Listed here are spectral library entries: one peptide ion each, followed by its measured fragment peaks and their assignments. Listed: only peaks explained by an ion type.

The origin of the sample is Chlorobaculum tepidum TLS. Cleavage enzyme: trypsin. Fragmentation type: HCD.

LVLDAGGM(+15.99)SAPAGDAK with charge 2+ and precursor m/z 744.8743
185.165 75 a2
187.071 4 int DA
213.160 55 b2
218.150 17 y2
226.119 6 int PAG
229.118 13 int LD
244.093 6 int DAG
300.155 12 int LDA
328.188 6 int VLD
333.123 5 int AGGM(+15.99)
333.177 6 y3
341.145 22 int PAGD
390.199 13 y4
412.183 7 int PAGDA
441.271 4 b4
461.237 5 y5
540.278 8 y6-H2O
558.288 100 y6
629.325 17 y7
716.359 27 y8
913.435 19 y11-CH4SO
920.413 11 y10
977.433 19 y11
984.475 14 y12-CH4SO
1048.470 8 y12
1099.500 10 y13-CH4SO
1100.499 12 y13-CH4SO M+1
1163.500 6 y13
1212.582 9 y14-CH4SO
Probability correct: 0.99

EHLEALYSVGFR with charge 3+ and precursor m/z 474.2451
205.097 8 int GF
249.098 17 b2-H2O
251.150 14 int HL
267.109 40 b2
314.172 5 int LEA
322.188 7 y2
362.182 27 b3-H2O
379.209 82 y3
380.193 19 b3
478.278 47 y4
491.225 18 b4-H2O
509.236 20 b4
552.279 8 a5
562.262 23 b5-H2O
565.310 100 y5
580.273 65 b5
665.366 9 a6
693.356 38 b6
710.363 10 y6-H2O
728.373 28 y6
Probability correct: 0.99

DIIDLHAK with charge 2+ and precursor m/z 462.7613
201.123 100 a2
209.103 6 int HA
218.150 5 y2
223.156 3 int LH-CO
229.118 13 b2
251.150 6 int LH
322.189 4 int LHA
337.199 2 y3-H2O
348.706 2 y6^2
355.210 13 y3
366.178 9 int DLH
437.216 5 int DLHA
451.267 8 y4-NH3
468.294 16 y4
479.263 10 int IDLH
583.322 17 y5
678.396 2 y6-H2O
696.406 34 y6
Probability correct: 0.99

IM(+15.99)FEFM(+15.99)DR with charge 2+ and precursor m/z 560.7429
197.129 19 b2-CH4SO
261.127 26 b2
290.146 7 y2
344.198 3 b3-CH4SO
424.153 4 int M(+15.99)FE
437.181 6 y3
520.251 23 y4-CH4SO
528.744 4 prec-CH4SO^2
584.250 24 y4
649.294 18 y5-CH4SO
695.275 3 y5-H2O
713.292 21 y5
796.361 100 y6-CH4SO
860.359 57 y6
943.396 18 y7-CH4SO
1007.395 9 y7
Probability correct: 0.99

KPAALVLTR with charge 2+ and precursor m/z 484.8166
209.128 3 b2-NH3
226.155 5 b2
240.134 20 int PAA
259.139 4 y2-NH3
279.181 3 b3-H2O
353.218 5 int PAAL
420.769 18 y8^2
475.811 6 prec-H2O^2
476.306 11 prec-NH3^2
488.318 12 y4
601.404 11 y5
672.440 29 y6
743.477 49 y7
840.530 100 y8
Probability correct: 0.99